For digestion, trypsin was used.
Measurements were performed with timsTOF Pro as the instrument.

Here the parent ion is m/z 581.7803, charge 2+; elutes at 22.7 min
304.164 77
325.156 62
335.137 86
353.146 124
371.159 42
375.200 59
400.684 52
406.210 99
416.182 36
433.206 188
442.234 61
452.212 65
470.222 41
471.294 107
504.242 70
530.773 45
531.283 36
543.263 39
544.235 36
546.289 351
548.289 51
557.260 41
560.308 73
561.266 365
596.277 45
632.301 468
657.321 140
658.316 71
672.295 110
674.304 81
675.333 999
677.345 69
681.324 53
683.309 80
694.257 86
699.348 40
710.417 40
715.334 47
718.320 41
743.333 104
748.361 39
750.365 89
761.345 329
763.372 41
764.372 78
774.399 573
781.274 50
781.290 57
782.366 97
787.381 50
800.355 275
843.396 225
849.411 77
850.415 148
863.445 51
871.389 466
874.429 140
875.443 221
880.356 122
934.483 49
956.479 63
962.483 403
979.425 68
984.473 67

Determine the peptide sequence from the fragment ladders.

For the precursor at m/z 581.7803 in charge state 2+, the neutral mass is 1161.546 Da.

y-ion series, C-terminus onward, starting at 19.018 (water plus a proton):
y2 304.164: +285.146 = a gap, perhaps E + R, or V + W
y3 433.206: +129.042 = E
y4 546.289: +113.083 = L/I
y5 675.333: +129.044 = E
y6 774.399: +99.066 = V
y7 875.443: +101.044 = T
y8 962.483: +87.040 = S
How far from the last y ion to MH+? 200.07 = a gap, perhaps A + E

What the steps support is {200.07}STVELE{285.146}; they leave the rest open. L = Leu or Ile.

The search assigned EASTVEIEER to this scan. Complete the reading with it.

The gap of 200.07 is EA, calculated 200.080.
The gap of 285.146 is ER, calculated 285.144.
The peptide's calculated mass is 1161.551 Da.

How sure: 99%
Peaks accounted for: y2 +ER at 304.164; y3 +E at 433.206; y4 +I at 546.289; y5 +E at 675.333; y6 +V at 774.399; y7 +T at 875.443; y8 +S at 962.483; y3-NH3 at 416.182; y5-H2O at 657.321; b4-H2O at 371.159; b5-H2O at 470.222